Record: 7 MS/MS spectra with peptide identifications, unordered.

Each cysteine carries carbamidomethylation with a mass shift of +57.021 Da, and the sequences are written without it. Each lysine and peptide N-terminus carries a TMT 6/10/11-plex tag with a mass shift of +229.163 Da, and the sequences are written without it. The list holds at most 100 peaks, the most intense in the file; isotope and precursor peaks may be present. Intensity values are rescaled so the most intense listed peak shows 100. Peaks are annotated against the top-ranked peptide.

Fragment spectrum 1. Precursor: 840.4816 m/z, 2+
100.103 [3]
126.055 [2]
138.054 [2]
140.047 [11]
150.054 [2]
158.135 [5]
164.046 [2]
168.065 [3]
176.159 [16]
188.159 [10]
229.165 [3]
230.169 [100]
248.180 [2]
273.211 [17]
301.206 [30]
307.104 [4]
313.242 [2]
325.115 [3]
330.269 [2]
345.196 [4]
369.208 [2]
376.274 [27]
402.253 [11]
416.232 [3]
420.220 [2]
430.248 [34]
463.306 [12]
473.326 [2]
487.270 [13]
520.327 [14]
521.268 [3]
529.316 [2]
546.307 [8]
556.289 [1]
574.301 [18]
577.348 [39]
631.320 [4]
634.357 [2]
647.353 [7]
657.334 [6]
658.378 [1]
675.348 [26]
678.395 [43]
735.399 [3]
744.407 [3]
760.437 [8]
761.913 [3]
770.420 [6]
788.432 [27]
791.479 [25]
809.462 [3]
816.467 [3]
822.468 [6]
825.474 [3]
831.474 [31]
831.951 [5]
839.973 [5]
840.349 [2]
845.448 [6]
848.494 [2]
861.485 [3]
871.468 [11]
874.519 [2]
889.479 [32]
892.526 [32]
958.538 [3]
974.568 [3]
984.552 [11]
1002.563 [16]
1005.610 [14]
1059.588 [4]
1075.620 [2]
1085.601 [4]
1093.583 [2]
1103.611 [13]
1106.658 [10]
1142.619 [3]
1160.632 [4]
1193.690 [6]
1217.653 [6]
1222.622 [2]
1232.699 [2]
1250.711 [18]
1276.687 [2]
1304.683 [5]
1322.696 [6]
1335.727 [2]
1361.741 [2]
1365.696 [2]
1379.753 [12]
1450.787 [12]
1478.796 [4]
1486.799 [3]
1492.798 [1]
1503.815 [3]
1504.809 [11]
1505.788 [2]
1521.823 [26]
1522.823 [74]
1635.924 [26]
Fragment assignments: tag ion = 230.17, a1 = 273.21, b1 = 301.21, y1 = 376.27, a2 = 402.25, b2 = 430.25, y2 = 463.31, b3 = 487.27, y3 = 520.33, a4 = 546.31, b4-H2O = 556.29, b4 = 574.30, y4 = 577.35, a5 = 647.35, b5-H2O = 657.33, b5 = 675.35, y5 = 678.40, a6 = 760.44, b6-H2O = 770.42, b6 = 788.43, y6 = 791.48, precursor-H2O++ = 831.47, a7 = 861.49, b7-H2O = 871.47, y7-H2O = 874.52, b7 = 889.48, y7 = 892.53, a8 = 974.57, b8-H2O = 984.55, b8 = 1002.56, y8 = 1005.61, a9 = 1075.62, b9-H2O = 1085.60, b9 = 1103.61, y9 = 1106.66, b10-H2O = 1142.62, b10 = 1160.63, y10 = 1193.69, b11 = 1217.65, y11-H2O = 1232.70, y11 = 1250.71, a12 = 1276.69, b12 = 1304.68, y12-H2O = 1361.74, y12 = 1379.75
Best candidate: AEGSTLTLTGGSK
Probability: 99%
Other candidates: none
Calculated monoisotopic mass: 1678.9507 Da

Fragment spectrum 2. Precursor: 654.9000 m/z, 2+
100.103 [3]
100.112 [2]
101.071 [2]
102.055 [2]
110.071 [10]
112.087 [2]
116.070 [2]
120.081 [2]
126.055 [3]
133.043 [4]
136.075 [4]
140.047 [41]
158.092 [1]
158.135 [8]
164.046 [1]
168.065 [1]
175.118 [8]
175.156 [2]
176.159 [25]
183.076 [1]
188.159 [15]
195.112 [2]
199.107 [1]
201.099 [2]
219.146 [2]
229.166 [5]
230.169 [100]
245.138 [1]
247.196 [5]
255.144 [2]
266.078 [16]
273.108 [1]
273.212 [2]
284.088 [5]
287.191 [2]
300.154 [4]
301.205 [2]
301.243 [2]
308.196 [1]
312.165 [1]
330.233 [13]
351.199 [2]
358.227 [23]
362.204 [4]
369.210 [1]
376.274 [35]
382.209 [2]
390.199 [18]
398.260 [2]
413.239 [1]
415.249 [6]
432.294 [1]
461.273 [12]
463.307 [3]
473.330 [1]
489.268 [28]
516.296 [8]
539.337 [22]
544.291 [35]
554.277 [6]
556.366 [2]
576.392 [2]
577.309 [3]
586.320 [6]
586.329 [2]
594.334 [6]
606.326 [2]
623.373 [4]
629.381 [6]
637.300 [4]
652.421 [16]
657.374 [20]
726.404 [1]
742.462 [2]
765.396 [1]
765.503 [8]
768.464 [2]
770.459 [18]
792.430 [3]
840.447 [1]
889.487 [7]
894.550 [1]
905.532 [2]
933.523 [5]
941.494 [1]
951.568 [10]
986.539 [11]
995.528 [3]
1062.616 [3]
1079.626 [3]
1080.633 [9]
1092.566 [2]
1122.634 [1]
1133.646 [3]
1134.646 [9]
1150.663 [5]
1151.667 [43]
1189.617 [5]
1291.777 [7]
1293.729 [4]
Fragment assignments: immonium Q = 101.07, immonium E = 102.06, immonium Y = 136.08, tag ion = 230.17, internal-GEI = 300.15, a1 = 330.23, b1 = 358.23, y1 = 376.27, internal-GEIL = 413.24, b2 = 415.25, a3 = 516.30, y2 = 539.34, b3 = 544.29, a4 = 629.38, y3 = 652.42, b4 = 657.37, a5 = 742.46, y4 = 765.50, b5 = 770.46, y5 = 894.55, a6 = 905.53, b6 = 933.52, y6 = 951.57
Best candidate: QGEILYK
Probability: 98%
Other candidates: none
Calculated monoisotopic mass: 1307.7855 Da

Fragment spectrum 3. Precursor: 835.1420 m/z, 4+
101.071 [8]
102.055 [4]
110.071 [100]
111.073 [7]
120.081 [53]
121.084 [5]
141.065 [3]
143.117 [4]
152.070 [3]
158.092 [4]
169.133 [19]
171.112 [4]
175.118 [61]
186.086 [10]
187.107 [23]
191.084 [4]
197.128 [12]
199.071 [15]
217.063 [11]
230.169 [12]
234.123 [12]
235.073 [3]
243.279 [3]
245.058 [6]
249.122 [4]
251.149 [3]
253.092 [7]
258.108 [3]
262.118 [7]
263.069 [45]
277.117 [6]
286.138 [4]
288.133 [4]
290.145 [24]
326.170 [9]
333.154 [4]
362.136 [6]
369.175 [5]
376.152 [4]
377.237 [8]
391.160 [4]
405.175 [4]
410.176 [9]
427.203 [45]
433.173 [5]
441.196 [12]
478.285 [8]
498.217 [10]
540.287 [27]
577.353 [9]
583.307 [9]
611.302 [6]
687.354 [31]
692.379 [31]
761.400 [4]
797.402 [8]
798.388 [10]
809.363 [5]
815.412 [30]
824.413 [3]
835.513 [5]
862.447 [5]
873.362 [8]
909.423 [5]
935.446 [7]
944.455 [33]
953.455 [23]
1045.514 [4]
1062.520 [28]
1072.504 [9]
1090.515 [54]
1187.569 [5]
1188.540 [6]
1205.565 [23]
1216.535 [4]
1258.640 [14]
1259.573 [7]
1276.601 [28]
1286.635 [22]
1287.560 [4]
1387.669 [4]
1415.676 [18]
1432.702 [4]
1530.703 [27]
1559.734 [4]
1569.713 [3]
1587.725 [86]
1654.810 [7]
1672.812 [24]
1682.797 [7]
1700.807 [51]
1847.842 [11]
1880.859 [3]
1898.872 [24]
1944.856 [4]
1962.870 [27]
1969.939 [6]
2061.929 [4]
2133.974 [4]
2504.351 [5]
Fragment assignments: immonium Q = 101.07, immonium E = 102.06, immonium H = 110.07, immonium H isotope = 111.07, immonium F = 120.08, immonium F isotope = 121.08, internal-GI-CO = 143.12, y1-NH3 = 158.09, internal-PV-CO = 169.13, internal-GI = 171.11, y1 = 175.12, internal-AN = 186.09, internal-PV = 197.13, tag ion = 230.17, internal-NF-CO = 234.12, internal-M(ox)D-CO = 235.07, internal-FE-CO = 249.12, internal-LH = 251.15, internal-HD = 253.09, internal-EQ = 258.11, internal-NF = 262.12, internal-M(ox)D = 263.07, internal-FE = 277.12, internal-DGI = 286.14, y2 = 290.15, internal-PVE = 326.17, internal-ANF = 333.15, internal-M(ox)DV = 362.14, internal-IM(ox)D = 376.15, b1 = 377.24, internal-NFE = 391.16, internal-FEQ = 405.18, y3-NH3 = 410.18, y3 = 427.20, internal-DGIM(ox) = 433.17, internal-PVED = 441.20, b2 = 478.29, internal-PVEDG = 498.22, y4 = 540.29, b3 = 577.35, internal-PVEDGI = 611.30, y5 = 687.35, b4 = 692.38, y6-H2O = 797.40, y6-NH3 = 798.39, y6 = 815.41, b6-H2O = 935.45, y7 = 944.46, b6 = 953.46, a7 = 1062.52, b7-H2O = 1072.50, b7 = 1090.52, b8 = 1187.57, y9-NH3 = 1188.54, y9 = 1205.57, a9 = 1258.64, y10-NH3 = 1259.57, y10 = 1276.60, b9 = 1286.64, b10 = 1415.68, b11 = 1530.70, a12 = 1559.73, b12-H2O = 1569.71, b12 = 1587.73, a13 = 1672.81, b13-H2O = 1682.80, b13 = 1700.81, b14 = 1847.84, b15-CH4SO = 1898.87, b15-H2O = 1944.86, b15 = 1962.87, b16 = 2061.93
Best candidate: FTVDCTHPVEDGIM(ox)DVANFEQFLHDR
Probability: 99%
Other candidates: none
Calculated monoisotopic mass: 3336.5383 Da

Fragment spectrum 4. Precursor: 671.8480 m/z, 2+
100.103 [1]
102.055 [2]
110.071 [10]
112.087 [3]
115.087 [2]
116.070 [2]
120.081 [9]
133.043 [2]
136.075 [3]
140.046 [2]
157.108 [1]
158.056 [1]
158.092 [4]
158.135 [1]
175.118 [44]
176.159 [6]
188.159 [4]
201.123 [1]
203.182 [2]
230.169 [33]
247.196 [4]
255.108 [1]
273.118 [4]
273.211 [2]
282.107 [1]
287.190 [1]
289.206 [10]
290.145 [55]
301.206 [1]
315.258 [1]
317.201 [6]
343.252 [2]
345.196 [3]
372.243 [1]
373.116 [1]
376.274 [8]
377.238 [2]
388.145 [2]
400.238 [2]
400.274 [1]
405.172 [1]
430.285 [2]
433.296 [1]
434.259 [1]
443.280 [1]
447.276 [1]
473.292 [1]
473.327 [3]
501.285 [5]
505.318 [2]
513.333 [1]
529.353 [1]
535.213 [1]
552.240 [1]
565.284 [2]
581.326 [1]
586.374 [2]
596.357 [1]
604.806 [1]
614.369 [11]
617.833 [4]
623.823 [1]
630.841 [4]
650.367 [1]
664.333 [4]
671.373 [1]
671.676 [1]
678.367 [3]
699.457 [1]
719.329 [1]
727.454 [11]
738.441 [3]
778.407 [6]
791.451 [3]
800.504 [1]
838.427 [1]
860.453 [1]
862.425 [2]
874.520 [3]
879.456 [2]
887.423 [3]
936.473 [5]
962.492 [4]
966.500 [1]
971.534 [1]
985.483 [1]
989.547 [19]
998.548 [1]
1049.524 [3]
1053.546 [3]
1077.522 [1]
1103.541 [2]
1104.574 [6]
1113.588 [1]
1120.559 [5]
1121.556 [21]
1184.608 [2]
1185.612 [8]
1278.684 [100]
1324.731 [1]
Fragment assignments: immonium R-NH3 = 112.09, immonium F = 120.08, y1-H2O = 157.11, y1-NH3 = 158.09, y1 = 175.12, tag ion = 230.17, y2-NH3 = 273.12, a1 = 289.21, y2 = 290.15, b1 = 317.20, y3-NH3 = 388.15, b2-CH4SO = 400.24, y3 = 405.17, b3-CH4SO = 501.29, y4-NH3 = 535.21, y4 = 552.24, b3 = 565.28, b4-CH4SO = 614.37, b4 = 678.37, b5-CH4SO = 727.45, y6 = 778.41, b5 = 791.45, y7-NH3 = 862.43, b6-CH4SO = 874.52, y7 = 879.46, y8-CH4SO = 962.49, b7-CH4SO = 989.55, b7 = 1053.55, b8-CH4SO = 1104.57
Best candidate: SM(ox)TLLFDDR
Probability: 99%
Other candidates: none
Calculated monoisotopic mass: 1341.6801 Da

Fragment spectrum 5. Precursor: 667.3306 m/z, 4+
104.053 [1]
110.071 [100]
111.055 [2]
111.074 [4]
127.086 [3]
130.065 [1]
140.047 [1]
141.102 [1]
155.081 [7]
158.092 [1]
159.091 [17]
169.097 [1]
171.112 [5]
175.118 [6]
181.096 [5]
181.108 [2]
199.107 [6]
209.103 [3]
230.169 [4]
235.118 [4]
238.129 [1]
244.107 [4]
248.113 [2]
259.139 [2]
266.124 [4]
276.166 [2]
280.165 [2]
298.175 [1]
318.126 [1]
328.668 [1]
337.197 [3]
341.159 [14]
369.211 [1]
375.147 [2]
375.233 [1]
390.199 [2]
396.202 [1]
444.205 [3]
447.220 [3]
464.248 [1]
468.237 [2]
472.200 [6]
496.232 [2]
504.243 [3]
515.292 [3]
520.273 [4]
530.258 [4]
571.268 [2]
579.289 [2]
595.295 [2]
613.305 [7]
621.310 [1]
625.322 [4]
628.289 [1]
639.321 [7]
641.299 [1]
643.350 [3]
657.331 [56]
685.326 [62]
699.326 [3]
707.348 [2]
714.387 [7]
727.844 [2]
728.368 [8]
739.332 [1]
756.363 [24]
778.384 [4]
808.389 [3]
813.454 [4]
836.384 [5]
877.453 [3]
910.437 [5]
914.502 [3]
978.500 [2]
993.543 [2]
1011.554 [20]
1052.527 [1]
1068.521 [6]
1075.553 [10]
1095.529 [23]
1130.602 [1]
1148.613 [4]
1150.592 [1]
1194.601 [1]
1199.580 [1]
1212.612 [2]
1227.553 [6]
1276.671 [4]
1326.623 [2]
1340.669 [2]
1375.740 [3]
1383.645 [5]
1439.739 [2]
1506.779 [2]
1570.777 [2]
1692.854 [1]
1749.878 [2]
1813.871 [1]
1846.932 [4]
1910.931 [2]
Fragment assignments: immonium M = 104.05, immonium H = 110.07, immonium H isotope = 111.07, internal-PG-CO = 127.09, internal-AP-CO = 141.10, internal-PG = 155.08, y1-NH3 = 158.09, immonium W = 159.09, internal-AP = 169.10, internal-VA = 171.11, y1 = 175.12, internal-PT-H2O = 181.10, internal-HA-CO = 181.11, internal-PT = 199.11, internal-HA = 209.10, tag ion = 230.17, internal-HP = 235.12, internal-GW = 244.11, y2-NH3 = 259.14, internal-GAH = 266.12, y2 = 276.17, internal-PTV-H2O = 280.17, internal-PTV = 298.18, internal-WM = 318.13, internal-PGW = 341.16, internal-PTVA = 369.21, internal-GWM = 375.15, y3 = 375.23, b1 = 390.20, b2 = 447.22, internal-PGWM = 472.20, y5-CH4SO = 515.29, a3 = 520.27, b3-H2O = 530.26, internal-PGWMV = 571.27, y5 = 579.29, internal-PGWMVG = 628.29, y6-CH4SO = 643.35, a4 = 657.33, b4 = 685.33, y6 = 707.35, y7-CH4SO = 714.39, b12++ = 727.84, a5 = 728.37, b5 = 756.36, y7 = 778.38, y8-CH4SO = 813.45, y8 = 877.45, b7 = 910.44, y9-CH4SO = 914.50, y9 = 978.50, y10-CH4SO = 1011.55, y10 = 1075.55, y11-CH4SO = 1148.61, y11-H2O = 1194.60, y11 = 1212.61, b9 = 1227.55, y13-CH4SO = 1276.67, b10 = 1326.62, y13 = 1340.67, y14-CH4SO = 1375.74, b11 = 1383.65, y14 = 1439.74, y15-CH4SO = 1506.78, y15 = 1570.78, y16-CH4SO = 1692.85, y17-CH4SO = 1749.88, y17 = 1813.87, y18-CH4SO = 1846.93, y18 = 1910.93
Best candidate: CGTHAPGWMVGAHPTVAQGM(ox)VTR
Probability: 99%
Other candidates: none
Calculated monoisotopic mass: 2665.2879 Da

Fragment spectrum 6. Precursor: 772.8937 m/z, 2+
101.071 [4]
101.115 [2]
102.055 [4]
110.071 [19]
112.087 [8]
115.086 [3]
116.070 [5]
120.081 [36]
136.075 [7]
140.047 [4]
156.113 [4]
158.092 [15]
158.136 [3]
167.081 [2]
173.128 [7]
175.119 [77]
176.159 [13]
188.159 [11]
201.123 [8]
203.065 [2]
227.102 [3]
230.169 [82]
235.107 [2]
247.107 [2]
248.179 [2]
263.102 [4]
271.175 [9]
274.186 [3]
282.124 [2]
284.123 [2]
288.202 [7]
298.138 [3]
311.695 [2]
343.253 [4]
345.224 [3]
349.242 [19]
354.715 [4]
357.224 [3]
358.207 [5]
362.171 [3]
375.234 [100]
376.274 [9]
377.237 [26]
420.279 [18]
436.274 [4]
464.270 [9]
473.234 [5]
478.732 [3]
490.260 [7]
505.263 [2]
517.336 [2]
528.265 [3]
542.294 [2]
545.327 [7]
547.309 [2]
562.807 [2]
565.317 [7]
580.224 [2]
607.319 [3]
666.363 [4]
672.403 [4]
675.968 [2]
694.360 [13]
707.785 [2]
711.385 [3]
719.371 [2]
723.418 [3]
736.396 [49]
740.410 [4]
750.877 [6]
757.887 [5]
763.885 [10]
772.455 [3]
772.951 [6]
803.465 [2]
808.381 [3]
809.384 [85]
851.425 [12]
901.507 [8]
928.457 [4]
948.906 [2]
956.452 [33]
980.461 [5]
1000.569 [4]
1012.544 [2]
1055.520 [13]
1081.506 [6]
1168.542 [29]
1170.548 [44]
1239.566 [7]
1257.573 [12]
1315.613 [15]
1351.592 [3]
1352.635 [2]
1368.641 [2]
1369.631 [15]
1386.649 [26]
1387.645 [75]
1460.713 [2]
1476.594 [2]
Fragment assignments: immonium E = 102.06, immonium R-NH3 = 112.09, immonium F = 120.08, y1-NH3 = 158.09, internal-SL-CO = 173.13, y1 = 175.12, internal-SL = 201.12, internal-DS = 203.07, tag ion = 230.17, internal-DF-CO = 235.11, internal-DF = 263.10, y2-NH3 = 271.18, y2 = 288.20, a1 = 349.24, y3-H2O = 357.22, y3-NH3 = 358.21, internal-DFV = 362.17, y3 = 375.23, b1 = 377.24, a2 = 436.27, b2 = 464.27, y4-NH3 = 473.23, y4 = 490.26, b3-H2O = 547.31, b3 = 565.32, a4 = 666.36, b4 = 694.36, y6-NH3 = 719.37, y6 = 736.40, precursor-H2O++ = 763.89, b5 = 809.38, y7 = 851.43, a6 = 928.46, b6 = 956.45, y8 = 980.46, b7 = 1055.52, y9 = 1081.51, y10 = 1168.54, b8 = 1170.55, b9-H2O = 1239.57, b9 = 1257.57
Best candidate: FSTEDFVDSLR
Probability: 99%
Other candidates: none
Calculated monoisotopic mass: 1543.7721 Da

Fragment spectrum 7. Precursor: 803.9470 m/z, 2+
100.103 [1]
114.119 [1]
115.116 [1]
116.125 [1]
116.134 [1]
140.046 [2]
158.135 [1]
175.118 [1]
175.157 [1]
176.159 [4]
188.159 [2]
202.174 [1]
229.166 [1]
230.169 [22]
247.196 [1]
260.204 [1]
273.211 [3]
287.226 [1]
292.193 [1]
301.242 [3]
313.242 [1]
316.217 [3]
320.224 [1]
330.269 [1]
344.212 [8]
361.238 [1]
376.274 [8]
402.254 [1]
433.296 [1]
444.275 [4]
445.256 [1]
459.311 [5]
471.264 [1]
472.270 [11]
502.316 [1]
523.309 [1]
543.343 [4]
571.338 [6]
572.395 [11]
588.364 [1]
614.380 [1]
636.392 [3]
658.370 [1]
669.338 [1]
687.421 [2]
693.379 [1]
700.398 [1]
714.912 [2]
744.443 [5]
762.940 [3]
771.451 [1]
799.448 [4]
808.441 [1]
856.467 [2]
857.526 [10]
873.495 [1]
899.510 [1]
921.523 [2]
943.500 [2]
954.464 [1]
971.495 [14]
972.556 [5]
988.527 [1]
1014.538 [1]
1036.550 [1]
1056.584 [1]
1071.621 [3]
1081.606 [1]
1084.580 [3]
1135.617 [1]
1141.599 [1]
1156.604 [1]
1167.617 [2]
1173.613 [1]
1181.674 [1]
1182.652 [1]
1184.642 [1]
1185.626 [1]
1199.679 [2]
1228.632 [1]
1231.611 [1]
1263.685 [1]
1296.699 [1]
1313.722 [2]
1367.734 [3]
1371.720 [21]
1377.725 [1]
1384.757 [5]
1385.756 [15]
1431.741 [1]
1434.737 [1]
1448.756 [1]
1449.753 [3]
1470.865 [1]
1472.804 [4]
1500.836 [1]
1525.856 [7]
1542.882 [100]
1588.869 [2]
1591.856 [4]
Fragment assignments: tag ion = 230.17, a1 = 316.22, b1 = 344.21, y1 = 376.27, a2 = 444.28, y2-CH4SO = 459.31, b2 = 472.27, y2 = 523.31, a3 = 543.34, b3 = 571.34, y3-CH4SO = 572.40, y3 = 636.39, b4-NH3 = 669.34, y4-CH4SO = 687.42, y5-CH4SO = 744.44, a5 = 771.45, b5 = 799.45, y5 = 808.44, b6 = 856.47, y6-CH4SO = 857.53, y6 = 921.52, a7 = 943.50, b7-NH3 = 954.46, b7 = 971.50, y7-CH4SO = 972.56, y7 = 1036.55, a8 = 1056.58, y8-CH4SO = 1071.62, b8 = 1084.58, y8 = 1135.62, b9-CH4SO = 1167.62, y9-CH4SO = 1199.68, b9 = 1231.61, y9 = 1263.69
Best candidate: NQVDLGDLM(ox)K
Probability: 99%
Other candidates: none
Calculated monoisotopic mass: 1605.8802 Da

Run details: Sample origin: Nematostella vectensis. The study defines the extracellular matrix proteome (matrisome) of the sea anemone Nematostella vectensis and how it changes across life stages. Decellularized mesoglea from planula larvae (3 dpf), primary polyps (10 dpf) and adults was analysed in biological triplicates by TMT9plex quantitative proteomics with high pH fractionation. Protease: trypsin. Measurements were performed with Q Exactive as the instrument.